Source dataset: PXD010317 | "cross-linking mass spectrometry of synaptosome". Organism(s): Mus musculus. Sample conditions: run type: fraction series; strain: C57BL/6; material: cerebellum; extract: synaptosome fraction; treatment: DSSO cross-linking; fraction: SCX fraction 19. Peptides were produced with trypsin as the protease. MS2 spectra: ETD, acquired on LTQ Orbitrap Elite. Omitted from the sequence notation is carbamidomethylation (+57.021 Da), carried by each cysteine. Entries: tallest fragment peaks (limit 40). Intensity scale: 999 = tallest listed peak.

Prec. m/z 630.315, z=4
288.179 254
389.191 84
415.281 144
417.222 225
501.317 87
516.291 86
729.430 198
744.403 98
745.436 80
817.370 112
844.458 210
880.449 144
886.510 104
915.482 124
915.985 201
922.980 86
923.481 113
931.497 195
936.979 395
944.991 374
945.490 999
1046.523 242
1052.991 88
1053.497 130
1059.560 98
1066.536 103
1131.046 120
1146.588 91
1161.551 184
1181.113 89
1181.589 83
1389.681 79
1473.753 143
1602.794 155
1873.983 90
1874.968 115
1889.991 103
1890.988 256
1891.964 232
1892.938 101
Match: LQRLPSSSSEMGSQDGSPLRETR [tentative]
Precursor neutral mass: 2517.231 Da
Ion assignments: 389.191: z3+; 415.281: c3+; 817.370: z15++; 886.510: c8+; 1052.991: z20++; 1053.497: z20++ 13C; 1131.046: z21++